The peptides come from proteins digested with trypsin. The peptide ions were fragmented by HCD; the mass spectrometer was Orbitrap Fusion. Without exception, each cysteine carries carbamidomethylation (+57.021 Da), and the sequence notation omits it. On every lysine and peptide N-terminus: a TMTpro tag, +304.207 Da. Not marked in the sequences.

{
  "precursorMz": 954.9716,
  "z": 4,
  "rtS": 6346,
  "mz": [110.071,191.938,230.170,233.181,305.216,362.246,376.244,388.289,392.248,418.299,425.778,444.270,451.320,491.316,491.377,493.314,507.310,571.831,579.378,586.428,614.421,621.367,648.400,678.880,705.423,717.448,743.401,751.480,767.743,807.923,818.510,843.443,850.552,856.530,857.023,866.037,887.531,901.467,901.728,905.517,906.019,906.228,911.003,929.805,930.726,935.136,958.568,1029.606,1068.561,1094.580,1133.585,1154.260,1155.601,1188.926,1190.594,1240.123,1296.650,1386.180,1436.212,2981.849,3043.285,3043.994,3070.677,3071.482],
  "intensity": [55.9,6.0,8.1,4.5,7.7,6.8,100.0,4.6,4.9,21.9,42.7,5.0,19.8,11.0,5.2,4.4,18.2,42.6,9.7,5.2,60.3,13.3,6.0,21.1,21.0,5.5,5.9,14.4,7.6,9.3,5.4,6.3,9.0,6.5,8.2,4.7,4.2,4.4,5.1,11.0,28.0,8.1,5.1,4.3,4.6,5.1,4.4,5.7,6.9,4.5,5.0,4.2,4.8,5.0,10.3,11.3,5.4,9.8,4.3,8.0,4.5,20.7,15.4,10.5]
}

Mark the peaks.
y1 (451.320) | y2 (579.378) | b1 (418.299) | b3 (614.421) | b4 (751.480) | b4(2+) (376.244) | b5 (850.552) | b5(2+) (425.778) | b6(2+) (507.310) | b7(2+) (571.831) | b8(2+) (621.367) | b9(2+) (678.880) | b10(2+) (743.401) | b11(2+) (807.923) | b12(2+) (843.443) | b17(2+) (1296.650) | b22 (3071.482) | y3-H3PO4 (648.400) | y4-H3PO4 (705.423) | y5-H3PO4 (818.510) | a3 (586.428) | H immonium (110.071) | tag ion (305.216)

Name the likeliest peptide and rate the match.
LPVHVYEVDEEADKDEDAAS[Phospho]LGS[Phospho]QK
ID confidence: very high, 99%
Also possible: none found

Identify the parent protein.
Dedicator of cytokinesis protein 9 (Dock9, Q8BIK4), residues 159 to 183.

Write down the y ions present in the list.
y1 and y2.

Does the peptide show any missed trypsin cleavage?
1 left uncut: after K14.